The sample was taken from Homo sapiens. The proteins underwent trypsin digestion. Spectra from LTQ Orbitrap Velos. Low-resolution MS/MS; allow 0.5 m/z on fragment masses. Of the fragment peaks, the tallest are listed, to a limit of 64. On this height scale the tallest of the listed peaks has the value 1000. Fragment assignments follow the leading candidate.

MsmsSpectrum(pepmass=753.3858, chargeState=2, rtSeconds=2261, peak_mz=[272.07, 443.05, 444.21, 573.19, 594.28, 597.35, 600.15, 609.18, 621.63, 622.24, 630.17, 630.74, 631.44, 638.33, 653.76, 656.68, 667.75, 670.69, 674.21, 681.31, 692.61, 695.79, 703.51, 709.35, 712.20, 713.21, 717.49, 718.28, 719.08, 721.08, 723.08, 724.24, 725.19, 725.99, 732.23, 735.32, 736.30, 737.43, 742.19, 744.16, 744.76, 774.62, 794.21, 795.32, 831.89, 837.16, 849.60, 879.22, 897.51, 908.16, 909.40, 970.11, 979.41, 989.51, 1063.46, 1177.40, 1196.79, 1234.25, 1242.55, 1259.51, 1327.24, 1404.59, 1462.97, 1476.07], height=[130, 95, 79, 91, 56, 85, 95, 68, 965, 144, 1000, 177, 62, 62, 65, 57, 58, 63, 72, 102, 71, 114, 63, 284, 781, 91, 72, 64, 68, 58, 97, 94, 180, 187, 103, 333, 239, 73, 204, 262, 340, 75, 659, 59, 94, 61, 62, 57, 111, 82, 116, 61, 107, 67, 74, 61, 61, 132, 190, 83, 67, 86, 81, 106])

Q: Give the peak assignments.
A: {"y(2) +PR": 272.07, "y(4) +GN": 443.05, "y(7) +GFF": 794.21, "y(8) +D": 909.40, "y(11) +PPR": 1259.51, "y(11) 2+": 630.17, "b(5)": 597.35, "b(6) +D": 712.20, "b(9) +GFF": 1063.46, "y(11)-NH3": 1242.55, "y(12)-H2O 2+": 670.69, "prec-H2O 2+": 744.16, "b(6) 13C": 713.21, "y(7) 13C": 795.32}

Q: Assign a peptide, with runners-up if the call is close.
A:
1) FVPPRDGFFGNPR [firm]

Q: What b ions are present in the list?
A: b5, b6 and b9.

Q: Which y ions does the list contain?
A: y2, y4, y7, y8 and y11.